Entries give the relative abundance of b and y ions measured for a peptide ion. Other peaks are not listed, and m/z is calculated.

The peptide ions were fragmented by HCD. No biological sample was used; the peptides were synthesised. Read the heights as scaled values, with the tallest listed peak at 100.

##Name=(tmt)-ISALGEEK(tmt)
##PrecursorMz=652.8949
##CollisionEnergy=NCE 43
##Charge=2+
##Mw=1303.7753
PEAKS
  343.254, 100 [b1]
  376.276, 79 [y1]
  430.286, 85 [b2]
  501.323, 82 [b3]
  505.318, 41 [y2]
  614.407, 30 [b4]
  634.361, 12 [y3]
  671.429, 18 [b5]
  691.382, 47 [y4]
  800.472, 21 [b6]
  804.466, 23 [y5]
  875.504, 15 [y6]
  929.514, 11 [b7]
  962.536, 40 [y7]

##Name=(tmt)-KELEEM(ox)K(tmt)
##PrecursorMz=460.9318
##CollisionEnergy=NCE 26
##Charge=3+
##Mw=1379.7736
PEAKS
  262.159, 16 [y2^2+]
  326.681, 10 [y3^2+]
  365.221, 13 [b4^2+]
  376.276, 61 [y1]
  429.742, 13 [b5^2+]
  447.744, 6 [y5^2+]
  487.308, 100 [b2]
  523.311, 39 [y2]
  600.392, 61 [b3]
  652.354, 35 [y3]
  729.434, 35 [b4]
  781.396, 10 [y4]
  858.477, 6 [b5]

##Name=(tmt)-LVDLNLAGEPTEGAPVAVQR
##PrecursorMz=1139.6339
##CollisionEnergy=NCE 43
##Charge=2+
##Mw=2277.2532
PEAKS
  175.119, 19 [y1]
  303.178, 9 [y2]
  343.254, 60 [b1]
  402.246, 6 [y3]
  442.323, 25 [b2]
  473.283, 6 [y4]
  557.350, 100 [b3]
  669.404, 11 [y6]
  670.434, 18 [b4]
  784.477, 42 [b5]
  797.463, 20 [y8]
  897.561, 15 [b6]
  968.598, 6 [b7]
  1025.619, 6 [b8]
  1124.606, 22 [y11]
  1154.662, 6 [b9]
  1310.670, 9 [y13]
  1381.707, 7 [y14]

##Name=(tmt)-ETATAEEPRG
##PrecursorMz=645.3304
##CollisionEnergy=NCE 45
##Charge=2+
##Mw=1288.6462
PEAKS
  232.140, 4 [y2]
  329.193, 100 [y3]
  359.213, 22 [b1]
  458.236, 7 [y4]
  460.260, 13 [b2]
  531.298, 17 [b3]
  632.345, 21 [b4]
  658.315, 4 [y6]
  703.382, 20 [b5]
  759.363, 2 [y7]
  830.400, 3 [y8]
  832.425, 18 [b6]
  931.448, 6 [y9]
  961.468, 5 [b7]

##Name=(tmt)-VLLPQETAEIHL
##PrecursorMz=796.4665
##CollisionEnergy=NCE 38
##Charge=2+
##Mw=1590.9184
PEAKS
  269.161, 82 [y2]
  329.239, 26 [b1]
  382.245, 8 [y3]
  442.323, 49 [b2]
  511.287, 2 [y4]
  555.407, 100 [b3]
  582.325, 2 [y5]
  652.460, 2 [b4]
  683.372, 1 [y6]
  730.919, 2 [b11^2+]
  780.518, 11 [b5]
  909.561, 9 [b6]
  1010.608, 5 [b7]
  1037.526, 4 [y9]
  1081.646, 5 [b8]
  1210.688, 21 [b9]
  1323.772, 5 [b10]

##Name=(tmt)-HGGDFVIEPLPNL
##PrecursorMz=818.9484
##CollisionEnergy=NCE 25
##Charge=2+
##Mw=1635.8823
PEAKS
  246.145, 4 [y2]
  343.198, 100 [y3]
  367.229, 2 [b1]
  421.722, 5 [b6^2+]
  456.282, 2 [y4]
  478.264, 6 [b7^2+]
  542.785, 8 [b8^2+]
  553.334, 20 [y5]
  591.311, 14 [b9^2+]
  596.299, 5 [b4]
  647.853, 4 [b10^2+]
  682.377, 4 [y6]
  696.380, 1 [b11^2+]
  743.367, 3 [b5]
  753.401, 4 [b12^2+]
  842.436, 12 [b6]
  955.520, 15 [b7]
  1084.562, 35 [b8]
  1181.615, 2 [b9]
  1294.699, 44 [b10]

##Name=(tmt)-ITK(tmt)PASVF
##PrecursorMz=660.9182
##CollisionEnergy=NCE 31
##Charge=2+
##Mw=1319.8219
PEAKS
  166.086, 4 [y1]
  265.155, 3 [y2]
  343.254, 23 [b1]
  439.271, 2 [y6^2+]
  444.302, 37 [b2]
  449.810, 2 [b4^2+]
  485.328, 27 [b5^2+]
  520.277, 8 [y5]
  528.845, 100 [b6^2+]
  578.379, 89 [b7^2+]
  801.560, 12 [b3]
  877.534, 66 [y6]
  969.650, 3 [b5]
  978.582, 35 [y7]
  1056.682, 3 [b6]

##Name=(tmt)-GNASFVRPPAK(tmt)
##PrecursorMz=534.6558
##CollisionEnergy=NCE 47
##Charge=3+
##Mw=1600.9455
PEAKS
  272.686, 18 [y3^2+]
  287.192, 17 [b1]
  321.213, 14 [y4^2+]
  376.276, 53 [y1]
  401.235, 36 [b2]
  447.313, 36 [y2]
  472.272, 45 [b3]
  481.274, 7 [b7^2+]
  544.366, 93 [y3]
  559.304, 100 [b4]
  601.366, 3 [y9^2+]
  641.418, 85 [y4]
  706.372, 56 [b5]
  805.441, 15 [b6]
  1130.688, 4 [y8]

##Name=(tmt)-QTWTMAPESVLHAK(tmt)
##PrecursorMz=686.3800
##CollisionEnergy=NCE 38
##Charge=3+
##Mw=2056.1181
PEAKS
  292.690, 46 [y3^2+]
  349.232, 8 [y4^2+]
  358.229, 12 [b1]
  376.276, 70 [y1]
  398.766, 3 [y5^2+]
  442.282, 3 [y6^2+]
  447.313, 100 [y2]
  459.276, 6 [b2]
  555.329, 8 [y8^2+]
  584.372, 69 [y3]
  590.848, 3 [y9^2+]
  645.356, 11 [b3]
  656.368, 3 [y10^2+]
  697.456, 23 [y4]
  746.403, 23 [b4]
  796.524, 5 [y5]
  850.456, 2 [y13^2+]
  877.444, 20 [b5]
  883.556, 4 [y6]
  948.481, 39 [b6]
  1012.599, 2 [y7]
  1109.652, 6 [y8]
  1261.608, 3 [b9]
  1360.677, 3 [b10]

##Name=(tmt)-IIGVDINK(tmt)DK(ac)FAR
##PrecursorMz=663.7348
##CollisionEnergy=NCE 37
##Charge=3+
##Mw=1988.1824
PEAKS
  175.119, 34 [y1]
  246.156, 6 [y2]
  343.254, 61 [b1]
  393.224, 6 [y3]
  456.338, 23 [b2]
  513.360, 14 [b3]
  563.330, 73 [y4]
  575.333, 7 [y7^2+]
  612.428, 9 [b4]
  631.875, 100 [y8^2+]
  656.424, 11 [b8^2+]
  678.357, 9 [y5]
  689.388, 7 [y9^2+]
  713.937, 66 [b9^2+]
  727.455, 57 [b5]
  738.922, 4 [y10^2+]
  767.433, 28 [y11^2+]
  798.990, 19 [b10^2+]
  823.975, 55 [y12^2+]
  840.539, 4 [b6]
  872.524, 11 [b11^2+]
  908.043, 20 [b12^2+]
  1149.658, 3 [y7]
  1377.769, 6 [y9]

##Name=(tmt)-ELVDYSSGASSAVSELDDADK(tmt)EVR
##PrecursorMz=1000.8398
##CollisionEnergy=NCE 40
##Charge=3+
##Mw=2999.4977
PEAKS
  175.119, 27 [y1]
  274.187, 33 [y2]
  359.213, 51 [b1]
  380.748, 22 [y4^2+]
  403.230, 4 [y3]
  438.261, 2 [y5^2+]
  472.297, 40 [b2]
  473.780, 16 [y6^2+]
  531.293, 12 [y7^2+]
  571.365, 29 [b3]
  645.349, 6 [y9^2+]
  686.392, 100 [b4]
  709.870, 2 [y10^2+]
  753.386, 3 [y11^2+]
  760.488, 32 [y4]
  802.920, 3 [y12^2+]
  838.439, 2 [y13^2+]
  849.456, 28 [b5]
  875.515, 4 [y5]
  936.488, 19 [b6]
  946.552, 23 [y6]
  1023.520, 10 [b7]
  1061.579, 17 [y7]
  1080.541, 16 [b8]
  1151.578, 11 [b9]
  1176.606, 10 [y8]
  1238.610, 2 [b10]
  1289.690, 9 [y9]
  1325.642, 3 [b11]
  1396.679, 2 [b12]
  1418.732, 4 [y10]
  1505.765, 12 [y11]
  1604.833, 3 [y12]
  1675.870, 2 [y13]

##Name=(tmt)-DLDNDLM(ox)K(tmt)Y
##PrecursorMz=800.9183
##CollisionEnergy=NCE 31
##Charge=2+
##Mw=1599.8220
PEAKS
  345.197, 32 [b1]
  458.281, 14 [b2]
  539.339, 17 [y2]
  573.308, 77 [b3]
  686.374, 7 [y3]
  710.381, 18 [b8^2+]
  799.459, 28 [y4]
  802.378, 100 [b5]
  915.462, 23 [b6]
  1028.528, 22 [y6]
  1062.497, 7 [b7]
  1143.555, 6 [y7]
  1256.639, 6 [y8]

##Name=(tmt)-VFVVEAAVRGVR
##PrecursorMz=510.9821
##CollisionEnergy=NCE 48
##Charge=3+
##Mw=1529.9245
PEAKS
  175.119, 64 [y1]
  244.159, 2 [y4^2+]
  274.187, 4 [y2]
  293.693, 3 [y5^2+]
  329.239, 78 [b1]
  331.209, 28 [y3]
  364.730, 28 [y7^2+]
  429.251, 3 [y8^2+]
  476.307, 100 [b2]
  478.785, 5 [y9^2+]
  487.310, 2 [y4]
  528.320, 5 [y10^2+]
  575.375, 56 [b3]
  586.378, 1 [y5]
  600.869, 1 [b9^2+]
  601.854, 6 [y11^2+]
  657.415, 2 [y6]
  674.444, 15 [b4]
  728.453, 4 [y7]
  803.486, 9 [b5]
  857.495, 3 [y8]
  874.524, 3 [b6]
  945.561, 1 [b7]
  956.564, 4 [y9]
  1055.632, 1 [y10]
  1202.700, 1 [y11]

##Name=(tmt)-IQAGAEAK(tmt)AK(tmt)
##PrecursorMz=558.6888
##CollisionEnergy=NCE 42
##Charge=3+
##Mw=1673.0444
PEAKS
  343.254, 79 [b1]
  376.276, 100 [y1]
  438.308, 24 [y4^2+]
  447.313, 53 [y2]
  471.313, 59 [b2]
  542.350, 22 [b3]
  566.858, 30 [y7^2+]
  602.377, 45 [y8^2+]
  614.377, 27 [b8^2+]
  666.406, 63 [y9^2+]
  670.409, 25 [b5]
  799.451, 22 [b6]
  1132.709, 21 [y7]